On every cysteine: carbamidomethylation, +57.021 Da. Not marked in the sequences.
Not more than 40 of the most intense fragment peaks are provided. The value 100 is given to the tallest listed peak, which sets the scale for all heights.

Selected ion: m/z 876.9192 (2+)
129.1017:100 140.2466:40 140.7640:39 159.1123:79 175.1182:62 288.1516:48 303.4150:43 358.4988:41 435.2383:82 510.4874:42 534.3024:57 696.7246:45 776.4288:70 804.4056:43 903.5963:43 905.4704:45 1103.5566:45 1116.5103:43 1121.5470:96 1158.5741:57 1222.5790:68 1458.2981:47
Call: SVTDQTSEEEIVM[Oxidation]IR
Match probability: 0.99
Close rivals: -
Mods: oxidation on M13; Monoisotopic mass: 1751.8247 Da; Error: -0.5 ppm; Backbone bonds with an ion: 8 of 14; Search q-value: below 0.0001; Taxon: Bacillus atrophaeus
Fragment matches: 175.1182: y1, 435.2383: y3, 534.3024: y4, 776.4288: y6, 905.4704: y7, 1121.5470: y9, 1222.5790: y10, 288.1516: b3, 159.1123: a2

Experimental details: The sample derives from Bacillus atrophaeus ATCC 9372. Experimental condition: strain: ATCC 9372; material: spores; extract: SDS-PAGE single band, trypsin digest. The proteins underwent trypsin digestion. MS/MS acquired on Q Exactive HF.